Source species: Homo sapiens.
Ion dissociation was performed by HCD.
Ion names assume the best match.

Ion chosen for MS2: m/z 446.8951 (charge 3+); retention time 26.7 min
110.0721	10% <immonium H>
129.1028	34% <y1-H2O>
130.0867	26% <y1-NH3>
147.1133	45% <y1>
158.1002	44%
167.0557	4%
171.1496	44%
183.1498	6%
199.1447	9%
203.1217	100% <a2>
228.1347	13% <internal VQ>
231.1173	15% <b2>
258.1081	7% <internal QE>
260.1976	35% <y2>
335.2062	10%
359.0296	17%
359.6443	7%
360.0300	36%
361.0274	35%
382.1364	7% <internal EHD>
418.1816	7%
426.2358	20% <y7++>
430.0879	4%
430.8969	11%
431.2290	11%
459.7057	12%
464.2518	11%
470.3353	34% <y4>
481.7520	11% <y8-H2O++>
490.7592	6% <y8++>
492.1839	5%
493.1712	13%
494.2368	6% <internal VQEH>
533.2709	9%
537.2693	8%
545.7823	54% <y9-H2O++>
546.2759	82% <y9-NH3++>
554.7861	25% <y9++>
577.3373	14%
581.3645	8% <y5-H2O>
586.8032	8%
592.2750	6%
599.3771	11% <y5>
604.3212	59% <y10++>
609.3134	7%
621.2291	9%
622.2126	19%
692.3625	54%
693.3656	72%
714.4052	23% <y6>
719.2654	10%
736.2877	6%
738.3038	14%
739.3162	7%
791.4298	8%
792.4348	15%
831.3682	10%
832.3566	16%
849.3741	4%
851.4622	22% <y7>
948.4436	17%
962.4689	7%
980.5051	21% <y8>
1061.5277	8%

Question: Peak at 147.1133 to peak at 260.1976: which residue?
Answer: The distance between the peaks is 113.0843, which fits the residue mass of leucine or isoleucine (L/I), 113.0841.

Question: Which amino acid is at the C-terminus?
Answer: K, lysine.

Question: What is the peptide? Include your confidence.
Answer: MVQEHDEPILK (secure, 99%)